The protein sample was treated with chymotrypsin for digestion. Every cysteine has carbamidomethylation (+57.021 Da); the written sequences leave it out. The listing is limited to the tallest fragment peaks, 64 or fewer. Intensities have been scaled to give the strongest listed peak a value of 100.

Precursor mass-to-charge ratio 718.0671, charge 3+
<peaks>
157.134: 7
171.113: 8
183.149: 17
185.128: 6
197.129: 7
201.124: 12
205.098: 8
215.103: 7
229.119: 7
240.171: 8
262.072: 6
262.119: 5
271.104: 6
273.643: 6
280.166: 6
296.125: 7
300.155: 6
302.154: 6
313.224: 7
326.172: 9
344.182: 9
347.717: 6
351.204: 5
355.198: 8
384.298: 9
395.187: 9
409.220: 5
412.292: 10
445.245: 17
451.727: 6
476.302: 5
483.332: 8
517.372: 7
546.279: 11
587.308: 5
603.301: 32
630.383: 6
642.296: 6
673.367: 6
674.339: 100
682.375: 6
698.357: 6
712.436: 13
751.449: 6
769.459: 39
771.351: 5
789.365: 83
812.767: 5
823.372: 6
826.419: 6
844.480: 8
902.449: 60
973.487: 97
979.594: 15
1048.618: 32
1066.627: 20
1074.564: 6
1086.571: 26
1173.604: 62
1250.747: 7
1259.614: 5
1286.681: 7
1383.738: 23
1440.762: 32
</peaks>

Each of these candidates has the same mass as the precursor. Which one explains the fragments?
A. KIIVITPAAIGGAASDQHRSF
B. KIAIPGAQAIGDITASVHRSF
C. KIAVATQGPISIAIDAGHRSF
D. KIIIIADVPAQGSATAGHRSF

KIAVATQGPISIAIDAGHRSF (C). The b and y ions that match come to 6 for A, 4 for B, 25 for C and 6 for D.

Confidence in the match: very strong
Assignments: 157.134 = internal-IA-CO, 171.113 = internal-AV, 185.128 = internal-IA, 201.124 = internal-IS, 229.119 = internal-ID, 273.643 = y4 2+, 300.155 = internal-AID, 302.154 = y5 2+, 313.224 = b3, 347.717 = b7-H2O 2+, 355.198 = internal-GPIS, 384.298 = a4, 395.187 = y7 2+, 409.220 = y3, 412.292 = b4, 451.727 = y8 2+, 483.332 = b5, 546.279 = y4, 587.308 = y11 2+, 603.301 = y5, 674.339 = y6, 712.436 = b7, 751.449 = b8-H2O, 769.459 = b8, 771.351 = y7-H2O, 789.365 = y7, 902.449 = y8, 973.487 = y9, 979.594 = b10, 1048.618 = b11-H2O, 1066.627 = b11, 1086.571 = y10, 1173.604 = y11, 1250.747 = b13, 1286.681 = y12, 1383.738 = y13, 1440.762 = y14